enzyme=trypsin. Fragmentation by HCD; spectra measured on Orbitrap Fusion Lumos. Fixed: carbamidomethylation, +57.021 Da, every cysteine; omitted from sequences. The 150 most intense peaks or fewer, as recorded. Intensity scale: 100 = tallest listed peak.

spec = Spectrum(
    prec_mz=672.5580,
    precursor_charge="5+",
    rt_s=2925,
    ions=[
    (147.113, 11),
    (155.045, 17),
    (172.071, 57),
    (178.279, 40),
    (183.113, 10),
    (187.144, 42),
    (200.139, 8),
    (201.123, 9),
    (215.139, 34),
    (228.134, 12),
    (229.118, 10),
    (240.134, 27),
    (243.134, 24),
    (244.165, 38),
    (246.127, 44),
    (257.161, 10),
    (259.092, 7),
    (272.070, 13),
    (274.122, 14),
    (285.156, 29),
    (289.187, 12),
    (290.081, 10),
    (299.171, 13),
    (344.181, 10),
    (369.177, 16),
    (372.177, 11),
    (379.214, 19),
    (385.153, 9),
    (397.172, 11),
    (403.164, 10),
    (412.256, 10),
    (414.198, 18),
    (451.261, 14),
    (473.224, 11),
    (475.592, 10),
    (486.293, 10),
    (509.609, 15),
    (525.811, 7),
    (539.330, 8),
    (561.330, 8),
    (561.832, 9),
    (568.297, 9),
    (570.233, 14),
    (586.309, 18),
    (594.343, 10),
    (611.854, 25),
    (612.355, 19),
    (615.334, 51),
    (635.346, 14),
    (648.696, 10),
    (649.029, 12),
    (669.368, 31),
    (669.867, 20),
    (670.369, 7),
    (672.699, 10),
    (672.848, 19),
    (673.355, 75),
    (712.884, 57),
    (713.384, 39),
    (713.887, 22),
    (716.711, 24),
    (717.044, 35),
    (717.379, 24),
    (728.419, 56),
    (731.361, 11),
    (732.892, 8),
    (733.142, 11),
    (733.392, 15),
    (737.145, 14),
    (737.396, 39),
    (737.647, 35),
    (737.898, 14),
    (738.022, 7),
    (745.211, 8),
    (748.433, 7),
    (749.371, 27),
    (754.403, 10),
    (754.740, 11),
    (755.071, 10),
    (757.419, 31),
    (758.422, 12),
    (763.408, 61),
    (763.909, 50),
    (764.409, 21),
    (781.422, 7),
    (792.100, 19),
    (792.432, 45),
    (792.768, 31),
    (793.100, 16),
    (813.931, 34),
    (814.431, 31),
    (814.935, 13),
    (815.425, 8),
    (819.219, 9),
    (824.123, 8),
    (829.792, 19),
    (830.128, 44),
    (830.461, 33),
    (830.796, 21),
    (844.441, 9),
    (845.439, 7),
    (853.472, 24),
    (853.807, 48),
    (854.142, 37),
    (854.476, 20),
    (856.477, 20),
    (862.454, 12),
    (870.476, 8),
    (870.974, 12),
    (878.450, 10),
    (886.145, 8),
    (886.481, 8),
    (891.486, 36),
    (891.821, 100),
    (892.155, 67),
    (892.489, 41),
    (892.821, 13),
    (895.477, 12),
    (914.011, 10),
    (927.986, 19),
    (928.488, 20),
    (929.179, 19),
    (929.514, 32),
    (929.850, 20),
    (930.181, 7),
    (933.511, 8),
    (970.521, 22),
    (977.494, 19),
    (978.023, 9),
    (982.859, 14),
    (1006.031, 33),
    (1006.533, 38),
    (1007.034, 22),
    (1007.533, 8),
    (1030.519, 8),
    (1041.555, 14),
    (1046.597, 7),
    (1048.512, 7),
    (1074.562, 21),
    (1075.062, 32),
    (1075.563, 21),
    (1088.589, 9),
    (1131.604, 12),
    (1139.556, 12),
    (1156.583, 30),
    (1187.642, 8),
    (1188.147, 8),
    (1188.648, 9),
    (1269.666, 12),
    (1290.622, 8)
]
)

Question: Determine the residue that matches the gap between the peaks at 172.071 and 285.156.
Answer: Peak-to-peak difference 113.085; matches leucine or isoleucine (L/I), residue mass 113.084.

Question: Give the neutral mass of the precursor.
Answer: The neutral mass is 3357.754 Da, from (m/z − 1.00728) × 5.

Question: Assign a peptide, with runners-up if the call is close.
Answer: GNLECLNAILIHGVDITTSDTAGRNALHLAAK 99%

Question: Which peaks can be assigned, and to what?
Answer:
- 147.113: y1+
- 155.045: b2-NH3+
- 172.071: b2+
- 200.139: y2-H2O+
- 201.123: y2-NH3+
- 257.161: a3+
- 285.156: b3+
- 289.187: y3+
- 299.171: LNA internal
- 385.153: LEC-H2O internal
- 397.172: b4-NH3+
- 403.164: LEC internal
- 412.256: LNAI internal
- 414.198: b4+
- 475.592: y14+++
- 525.811: y10++
- 539.330: y5+
- 561.330: y11++
- 561.832: y11++ isotope
- 611.854: y12++
- 612.355: y12++ isotope
- 669.368: y13++
- 669.867: y13++ isotope
- 670.369: y13++ 2nd isotope
- 712.884: y14++
- 713.384: y14++ isotope
- 713.887: y14++ 2nd isotope
- 716.711: y21+++
- 717.044: y21+++ isotope
- 717.379: y21+++ 2nd isotope
- 754.403: y22+++
- 754.740: y22+++ isotope
- 755.071: y22+++ 2nd isotope
- 763.408: y15++
- 763.909: y15++ isotope
- 764.409: y15++ 2nd isotope
- 792.100: y23+++
- 792.432: y23+++ isotope
- 792.768: y23+++ 2nd isotope
- 793.100: y23+++ 3rd isotope
- 813.931: y16++
- 814.431: y16++ isotope
- 814.935: y16++ 2nd isotope
- 829.792: y24+++
- 830.128: y24+++ isotope
- 830.461: y24+++ 2nd isotope
- 830.796: y24+++ 3rd isotope
- 853.472: y25+++
- 853.807: y25+++ isotope
- 854.142: y25+++ 2nd isotope
- 854.476: y25+++ 3rd isotope
- 870.476: y17++
- 870.974: y17++ isotope
- 891.486: y26+++
- 891.821: y26+++ isotope
- 892.155: y26+++ 2nd isotope
- 892.489: y26+++ 3rd isotope
- 927.986: y18++
- 928.488: y18++ isotope
- 929.179: y27+++
- 929.514: y27+++ isotope
- 929.850: y27+++ 2nd isotope
- 930.181: y27+++ 3rd isotope
- 1006.031: y20++
- 1006.533: y20++ isotope
- 1007.034: y20++ 2nd isotope
- 1007.533: y20++ 3rd isotope
- 1074.562: y21++
- 1075.062: y21++ isotope
- 1075.563: y21++ 2nd isotope
- 1187.642: y23++
- 1188.147: y23++ isotope
- 1188.648: y23++ 2nd isotope

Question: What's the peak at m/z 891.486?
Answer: m/z 891.486 is identified as y26+++, representing the last 26 residues (NAILIHGVDITTSDTAGRNALHLAAK), charge 3+.

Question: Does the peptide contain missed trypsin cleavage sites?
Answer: Missed cleavage count: 1; located after R24.